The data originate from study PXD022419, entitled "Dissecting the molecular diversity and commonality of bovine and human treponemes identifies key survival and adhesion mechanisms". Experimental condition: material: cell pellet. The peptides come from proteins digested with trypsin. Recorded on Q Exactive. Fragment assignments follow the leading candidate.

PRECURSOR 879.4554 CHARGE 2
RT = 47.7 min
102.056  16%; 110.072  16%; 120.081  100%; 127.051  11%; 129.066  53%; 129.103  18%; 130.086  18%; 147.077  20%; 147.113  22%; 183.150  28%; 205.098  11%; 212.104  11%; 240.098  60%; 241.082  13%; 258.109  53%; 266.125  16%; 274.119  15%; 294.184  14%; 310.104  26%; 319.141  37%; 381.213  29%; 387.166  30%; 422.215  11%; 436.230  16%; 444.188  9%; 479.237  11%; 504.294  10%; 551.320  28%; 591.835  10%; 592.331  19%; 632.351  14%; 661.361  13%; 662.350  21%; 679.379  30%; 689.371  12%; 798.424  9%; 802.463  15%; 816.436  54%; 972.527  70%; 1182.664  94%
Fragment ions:
y1+ +K 147.113
y2+ +F 294.184
y3+ +S 381.213
y5+ +GI 551.320
y6+ +Q 679.379
y7+ +H 816.436
y9+ +GV 972.527
y11+ +PI 1182.664
y11++ 591.835
b2+ +EQ 258.109
y1-H2O+ 129.103
y1-NH3+ 130.086
y6-NH3+ 662.350
y7-H2O+ 798.424
b2-H2O+ 240.098
b2-NH3+ 241.082
b3-H2O+ 387.166
b4-H2O+ 444.188
a1+ 102.056
int FG 205.098
int NP 212.104
int HQ 266.125
int FGN 319.141
int GVHQ 422.215
int HQGI 436.230
int PIGVH 504.294
int PIGVHQ 632.351
immonium H 110.072
immonium F 120.081
Rank 1: EQFGNPIGVHQGISFK (almost certain, 99%)
Elemental formula: C80H120N22O23; Mass error: +3.7 ppm; Explained intensity: 79%; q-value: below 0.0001